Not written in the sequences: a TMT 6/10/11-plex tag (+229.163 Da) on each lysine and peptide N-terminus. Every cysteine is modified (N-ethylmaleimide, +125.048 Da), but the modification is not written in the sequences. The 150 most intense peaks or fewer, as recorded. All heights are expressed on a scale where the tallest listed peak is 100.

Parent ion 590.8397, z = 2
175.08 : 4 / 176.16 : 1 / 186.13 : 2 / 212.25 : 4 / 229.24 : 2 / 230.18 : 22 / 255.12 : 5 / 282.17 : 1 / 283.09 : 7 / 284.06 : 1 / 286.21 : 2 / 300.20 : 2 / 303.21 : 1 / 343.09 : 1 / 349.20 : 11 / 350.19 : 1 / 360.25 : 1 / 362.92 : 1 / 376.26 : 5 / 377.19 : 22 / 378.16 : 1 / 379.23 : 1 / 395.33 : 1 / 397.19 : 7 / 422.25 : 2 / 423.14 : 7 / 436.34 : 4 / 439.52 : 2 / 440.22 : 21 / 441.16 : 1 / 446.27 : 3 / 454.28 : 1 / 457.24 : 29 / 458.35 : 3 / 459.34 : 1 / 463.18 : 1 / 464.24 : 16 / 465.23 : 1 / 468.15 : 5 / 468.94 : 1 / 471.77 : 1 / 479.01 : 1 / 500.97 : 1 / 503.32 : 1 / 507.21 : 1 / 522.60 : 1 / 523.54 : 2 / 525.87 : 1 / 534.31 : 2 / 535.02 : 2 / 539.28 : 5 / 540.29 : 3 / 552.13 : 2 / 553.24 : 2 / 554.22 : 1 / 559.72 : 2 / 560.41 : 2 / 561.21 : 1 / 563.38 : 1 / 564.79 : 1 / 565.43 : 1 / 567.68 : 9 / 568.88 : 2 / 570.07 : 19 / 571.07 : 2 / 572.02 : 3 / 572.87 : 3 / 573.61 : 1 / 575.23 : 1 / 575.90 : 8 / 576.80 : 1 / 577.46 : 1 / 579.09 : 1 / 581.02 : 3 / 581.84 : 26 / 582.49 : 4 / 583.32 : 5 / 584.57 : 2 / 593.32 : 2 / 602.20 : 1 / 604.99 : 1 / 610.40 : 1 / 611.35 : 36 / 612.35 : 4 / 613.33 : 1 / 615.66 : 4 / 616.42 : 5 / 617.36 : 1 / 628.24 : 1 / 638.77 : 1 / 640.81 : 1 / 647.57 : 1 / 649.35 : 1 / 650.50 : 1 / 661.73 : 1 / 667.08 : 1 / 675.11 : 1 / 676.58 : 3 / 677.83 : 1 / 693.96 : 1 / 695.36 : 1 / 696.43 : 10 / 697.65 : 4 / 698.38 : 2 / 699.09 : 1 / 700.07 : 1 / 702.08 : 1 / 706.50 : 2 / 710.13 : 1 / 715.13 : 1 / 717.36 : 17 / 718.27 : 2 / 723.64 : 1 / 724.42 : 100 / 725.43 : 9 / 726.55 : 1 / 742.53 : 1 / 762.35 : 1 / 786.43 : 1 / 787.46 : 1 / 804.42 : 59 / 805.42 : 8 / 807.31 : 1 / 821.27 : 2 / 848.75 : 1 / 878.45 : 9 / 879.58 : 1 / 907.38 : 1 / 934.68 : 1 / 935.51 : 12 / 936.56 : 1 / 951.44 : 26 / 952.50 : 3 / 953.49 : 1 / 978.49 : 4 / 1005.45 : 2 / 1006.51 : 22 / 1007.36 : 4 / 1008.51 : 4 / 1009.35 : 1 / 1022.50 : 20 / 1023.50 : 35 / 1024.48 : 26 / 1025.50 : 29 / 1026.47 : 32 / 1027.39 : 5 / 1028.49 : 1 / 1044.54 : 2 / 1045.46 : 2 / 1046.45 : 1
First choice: FSFLPGGAR (prob. 0.99)
Modifications: only the fixed ones; Chemical formula: C53[13C]4H86N13[15N]O13; Error: +3.8 ppm; Bond coverage: 7 of 8; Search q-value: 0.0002; From protein: FAD-linked sulfhydryl oxidase ALR (Gfer, P56213); Protein positions: 16-24
Peak assignments: 175.08 y1, 457.24 y5, 717.36 y7, 804.42 y8, 377.19 b1, 464.24 b2, 611.35 b3, 724.42 b4, 878.45 b6, 935.51 b7, 1006.51 b8, 440.22 y5-NH3, 446.27 b2-H2O, 593.32 b3-H2O, 349.20 a1, 436.34 a2, 583.32 a3, 696.43 a4, 978.49 a8, 581.84 precursor-H2O²⁺, 378.16 b1+i, 441.16 y5-NH3+i, 458.35 y5+i, 465.23 b2+i, 612.35 b3+i, 718.27 y7+i, 725.43 b4+i, 805.42 y8+i, 879.58 b6+i, 936.56 b7+i, 1007.36 b8+i

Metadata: Material from Mus musculus was analysed. Digested with trypsin. Peptides were fragmented with CID and the spectra were recorded on LTQ Orbitrap Velos. Fragment tolerance: 0.5 m/z.